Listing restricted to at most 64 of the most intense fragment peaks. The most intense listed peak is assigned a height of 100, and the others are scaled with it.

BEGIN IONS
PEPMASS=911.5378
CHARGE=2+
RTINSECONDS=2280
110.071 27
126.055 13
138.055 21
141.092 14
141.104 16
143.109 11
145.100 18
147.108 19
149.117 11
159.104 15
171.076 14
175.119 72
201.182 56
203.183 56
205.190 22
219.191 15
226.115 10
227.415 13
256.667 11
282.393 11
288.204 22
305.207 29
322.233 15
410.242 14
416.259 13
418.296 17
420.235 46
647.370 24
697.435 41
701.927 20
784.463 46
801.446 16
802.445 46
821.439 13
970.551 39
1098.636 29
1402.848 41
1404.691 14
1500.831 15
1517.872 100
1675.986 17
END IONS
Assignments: 175.119 is y1 +R; 288.204 is y2 +I; 416.259 is y3 +Q; 697.435 is y6 +PAL; 784.463 is y7 +S; 970.551 is y8 +W; 1402.848 is y9 +K(itraq8); 701.927 is y9^2; 420.235 is b1 +(itraq8)-D; 647.370 is b6^2; 1517.872 is b8-17; 410.242 is internal-PALQ
Sequence: (itraq8)-DK(itraq8)WSPALQIR - 0.99
Molecular formula: C69[13C]14H136N22[15N]2O21; Calculated mass: 1821.0722 Da; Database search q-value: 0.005; Observed mass: 1821.061 Da; Residues whose order the peaks leave open: P5-A6

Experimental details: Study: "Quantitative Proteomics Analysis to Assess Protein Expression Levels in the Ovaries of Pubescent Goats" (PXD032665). Source species: Capra hircus. Experimental condition: strain: Anhui white goat; material: ovary; itraq mix: prepubertal and pubertal ovaries. Proteins were digested with trypsin. The instrument in this experiment was Q Exactive HF.